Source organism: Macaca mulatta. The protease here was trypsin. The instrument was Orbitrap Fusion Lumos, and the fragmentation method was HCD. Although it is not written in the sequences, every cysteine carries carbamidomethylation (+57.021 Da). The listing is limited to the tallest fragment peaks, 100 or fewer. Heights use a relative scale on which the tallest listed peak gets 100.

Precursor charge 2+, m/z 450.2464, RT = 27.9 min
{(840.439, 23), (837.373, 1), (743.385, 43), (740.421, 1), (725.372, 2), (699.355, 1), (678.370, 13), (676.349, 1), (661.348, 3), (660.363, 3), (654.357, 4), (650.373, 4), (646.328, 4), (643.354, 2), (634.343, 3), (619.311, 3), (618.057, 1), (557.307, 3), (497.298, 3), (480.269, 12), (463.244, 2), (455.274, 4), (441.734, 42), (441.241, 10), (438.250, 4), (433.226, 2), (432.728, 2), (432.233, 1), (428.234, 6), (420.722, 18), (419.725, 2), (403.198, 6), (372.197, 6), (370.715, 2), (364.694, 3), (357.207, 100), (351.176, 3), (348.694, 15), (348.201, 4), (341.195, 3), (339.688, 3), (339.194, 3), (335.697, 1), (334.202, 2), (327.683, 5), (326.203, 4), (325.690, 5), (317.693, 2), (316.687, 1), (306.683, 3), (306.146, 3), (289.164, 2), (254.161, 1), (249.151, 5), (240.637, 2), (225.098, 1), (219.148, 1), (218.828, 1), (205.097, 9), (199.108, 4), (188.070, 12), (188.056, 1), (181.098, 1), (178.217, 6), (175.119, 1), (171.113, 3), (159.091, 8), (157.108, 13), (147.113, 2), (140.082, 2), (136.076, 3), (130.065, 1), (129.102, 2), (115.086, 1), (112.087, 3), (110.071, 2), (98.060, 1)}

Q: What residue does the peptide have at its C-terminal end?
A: Tryptophan [W].

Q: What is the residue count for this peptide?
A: It has 7 residues.

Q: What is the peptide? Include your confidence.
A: RPSRPTW 99%

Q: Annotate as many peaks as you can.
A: 205.097 (y1), 306.146 (y2), 403.198 (y3), 646.328 (y5), 743.385 (y6), 372.197 (y6(2+)), 254.161 (b2), 341.195 (b3), 497.298 (b4), 249.151 (b4(2+)), 348.201 (b6(2+)), 725.372 (y6-H2O), 480.269 (b4-NH3), 240.637 (b4-NH3(2+)), 289.164 (b5-NH3(2+)), 678.370 (b6-NH3), 339.194 (b6-H2O(2+)), 339.688 (b6-NH3(2+)), 441.241 (p-H2O(2+)), 441.734 (p-NH3(2+)), 438.250 (int. PSRP), 112.087 (immonium R-NH3), 159.091 (immonium W)

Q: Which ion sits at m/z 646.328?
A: m/z 646.328 is due to y5, that is, the last 5 residues (SRPTW), charge 1+.

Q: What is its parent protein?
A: Vitronectin (EGK_08321, G7NGJ1), residues 405 to 411; it is shared, with other genes numbering 1.

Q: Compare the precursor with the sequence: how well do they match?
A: The theoretical value, m/z 450.2459, yields a relative error of +1.0 ppm.

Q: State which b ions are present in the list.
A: b2, b3, b4 and b6.